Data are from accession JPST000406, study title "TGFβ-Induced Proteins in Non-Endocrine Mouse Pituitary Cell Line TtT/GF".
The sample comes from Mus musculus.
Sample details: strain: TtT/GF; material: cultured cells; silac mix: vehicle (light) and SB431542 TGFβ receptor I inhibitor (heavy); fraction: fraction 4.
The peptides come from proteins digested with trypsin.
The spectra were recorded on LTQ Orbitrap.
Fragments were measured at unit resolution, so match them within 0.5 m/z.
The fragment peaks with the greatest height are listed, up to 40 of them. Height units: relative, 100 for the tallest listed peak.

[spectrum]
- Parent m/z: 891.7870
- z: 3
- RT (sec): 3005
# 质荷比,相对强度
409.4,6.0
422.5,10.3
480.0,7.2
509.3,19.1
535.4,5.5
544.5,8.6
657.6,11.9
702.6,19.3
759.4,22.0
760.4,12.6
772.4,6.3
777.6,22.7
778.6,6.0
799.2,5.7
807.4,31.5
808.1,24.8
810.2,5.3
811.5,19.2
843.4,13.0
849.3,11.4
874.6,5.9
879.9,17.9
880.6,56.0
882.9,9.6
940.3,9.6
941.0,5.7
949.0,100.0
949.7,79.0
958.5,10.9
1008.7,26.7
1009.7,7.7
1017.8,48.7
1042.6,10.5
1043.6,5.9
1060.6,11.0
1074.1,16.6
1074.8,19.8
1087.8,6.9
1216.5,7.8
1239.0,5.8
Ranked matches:
* EIGNLLHPSVPISNDEDADNK(+6.02)VER(+6.02) 99%
Modified residues: a heavy SILAC label on K21 and a heavy SILAC label on R24; Formula: C100[13C]12H181N33O42; Matched intensity: 58%; Cleavages seen: 13 of 23; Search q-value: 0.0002; From protein: Serine--tRNA ligase, cytoplasmic (Sars1, P26638); Residues: 134-157
Ion assignments:
mz,ion
409.4,y(3)+
422.5,y(7)++
480.0,y(8)++
509.3,b(5)-H2O+
544.5,y(9)++
657.6,y(5)+
702.6,y(12)++
772.4,y(6)+
777.6,b(7)+
778.6,b(7)+ isotope
807.4,y(14)++
811.5,y(22)+++
843.4,y(7)+
874.6,b(8)+
949.0,y(17)++
958.5,y(8)+
1008.7,y(18)-H2O++ or b(19)++
1017.8,y(18)++
1042.6,b(10)-H2O+
1060.6,b(10)+
1074.1,y(19)++
1087.8,y(9)+
1216.5,y(22)++